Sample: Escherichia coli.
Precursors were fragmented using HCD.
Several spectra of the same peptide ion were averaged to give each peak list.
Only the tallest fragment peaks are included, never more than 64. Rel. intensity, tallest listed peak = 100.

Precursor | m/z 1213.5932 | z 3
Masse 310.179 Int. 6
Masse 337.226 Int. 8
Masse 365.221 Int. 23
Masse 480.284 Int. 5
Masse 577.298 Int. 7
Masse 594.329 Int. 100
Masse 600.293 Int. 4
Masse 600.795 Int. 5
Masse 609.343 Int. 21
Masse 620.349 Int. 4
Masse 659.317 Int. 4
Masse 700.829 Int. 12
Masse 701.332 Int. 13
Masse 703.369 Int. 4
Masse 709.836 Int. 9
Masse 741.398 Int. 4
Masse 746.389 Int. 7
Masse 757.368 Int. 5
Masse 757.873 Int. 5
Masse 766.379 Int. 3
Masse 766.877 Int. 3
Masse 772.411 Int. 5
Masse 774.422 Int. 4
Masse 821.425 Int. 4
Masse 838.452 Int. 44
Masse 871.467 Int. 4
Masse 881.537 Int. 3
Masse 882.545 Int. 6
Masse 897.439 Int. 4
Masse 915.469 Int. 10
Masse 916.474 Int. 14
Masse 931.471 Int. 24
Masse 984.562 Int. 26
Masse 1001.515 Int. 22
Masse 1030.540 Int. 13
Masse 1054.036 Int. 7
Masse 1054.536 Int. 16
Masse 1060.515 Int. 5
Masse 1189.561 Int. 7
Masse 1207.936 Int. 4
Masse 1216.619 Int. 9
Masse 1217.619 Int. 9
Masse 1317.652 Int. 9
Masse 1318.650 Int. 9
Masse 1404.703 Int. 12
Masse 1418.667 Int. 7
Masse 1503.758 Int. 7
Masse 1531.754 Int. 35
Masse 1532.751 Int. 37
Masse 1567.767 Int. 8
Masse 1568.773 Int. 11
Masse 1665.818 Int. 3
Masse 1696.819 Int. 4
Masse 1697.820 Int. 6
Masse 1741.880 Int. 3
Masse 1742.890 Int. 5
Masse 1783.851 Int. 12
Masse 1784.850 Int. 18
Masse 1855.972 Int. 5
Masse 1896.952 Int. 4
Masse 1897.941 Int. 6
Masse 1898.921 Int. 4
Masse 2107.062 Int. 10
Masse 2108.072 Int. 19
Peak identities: y(2) = 310.179 | y(4) = 480.284 | y(10)-NH3^2 = 600.293 | y(10)-NH3^2 13C = 600.795 | y(5) = 609.343 | b(12)-H2O^2 = 701.332 | internal PLLSEY = 703.369 | y(6) = 746.389 | b(13)-H2O^2 = 757.873 | b(13)^2 = 766.877 | b(8) = 897.439 | y(8) = 931.471 | y(9) = 1030.540 | y(18)^2 = 1054.036 | y(18)^2 13C = 1054.536 | b(9) = 1060.515 | b(10) = 1189.561 | prec-NH3^3 = 1207.936 | y(10) = 1216.619 | y(10) 13C = 1217.619 | y(11) = 1317.652 | y(11) 13C = 1318.650 | y(12) = 1404.703 | b(13) = 1532.751 | y(13) = 1567.767 | y(13) 13C = 1568.773 | y(14) = 1696.819 | y(14) 13C = 1697.820 | b(15) = 1742.890 | y(15) = 1783.851 | y(15) 13C = 1784.850 | b(16) = 1855.972 | y(16) = 1896.952 | y(16) 13C = 1897.941 | y(16) 13C2 = 1898.921 | y(18) = 2107.062 | y(18) 13C = 2108.072
Sequence: NSPELREAYEQ[+0.9840]TLPLLSEYSTWVGQHEGLYK (confidence 85%) / N[+0.9840]SPELREAYEQTLPLLSEYSTWVGQHEGLYK (confidence 10%)
The doubt is over which residue is modified.
Formula: C164H244N40O54
Calculated mass: 3637.7577 Da
Intensity explained: 48%
Protein's organism: Escherichia coli